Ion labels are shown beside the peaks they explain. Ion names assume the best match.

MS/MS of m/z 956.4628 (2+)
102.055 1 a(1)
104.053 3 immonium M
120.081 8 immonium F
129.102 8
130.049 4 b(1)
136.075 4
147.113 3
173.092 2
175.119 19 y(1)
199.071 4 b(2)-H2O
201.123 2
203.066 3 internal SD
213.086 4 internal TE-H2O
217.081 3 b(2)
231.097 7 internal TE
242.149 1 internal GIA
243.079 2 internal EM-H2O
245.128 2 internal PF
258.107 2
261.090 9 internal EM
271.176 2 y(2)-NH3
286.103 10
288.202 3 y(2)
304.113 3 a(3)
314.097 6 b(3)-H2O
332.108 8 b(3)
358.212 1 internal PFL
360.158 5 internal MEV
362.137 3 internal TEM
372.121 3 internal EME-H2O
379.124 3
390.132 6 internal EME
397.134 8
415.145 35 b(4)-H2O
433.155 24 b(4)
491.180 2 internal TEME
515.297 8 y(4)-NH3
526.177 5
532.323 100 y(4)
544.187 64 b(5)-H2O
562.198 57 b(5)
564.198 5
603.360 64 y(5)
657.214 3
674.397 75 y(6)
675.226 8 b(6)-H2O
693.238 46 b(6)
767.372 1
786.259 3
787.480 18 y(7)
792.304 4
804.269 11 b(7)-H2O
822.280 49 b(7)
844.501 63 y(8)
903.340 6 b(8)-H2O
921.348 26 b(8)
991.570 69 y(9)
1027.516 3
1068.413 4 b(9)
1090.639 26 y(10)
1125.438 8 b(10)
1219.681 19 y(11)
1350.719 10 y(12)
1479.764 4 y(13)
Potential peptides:
#1 (ac)-SSDTEMEVFGIAAPFLR (99%)
Mods: acetylation on the N-terminus; Molecular formula: C85H130N20O28S; Share of listed intensity explained: 93%; Backbone bonds with an ion: 15 of 16; Organism: Homo sapiens; Precursor neutral mass: 1910.911 Da; Stretches of unproven order: P14-F15

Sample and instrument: Sample organism: Homo sapiens. Protein digestion was performed with trypsin. The peptide ions were fragmented by HCD.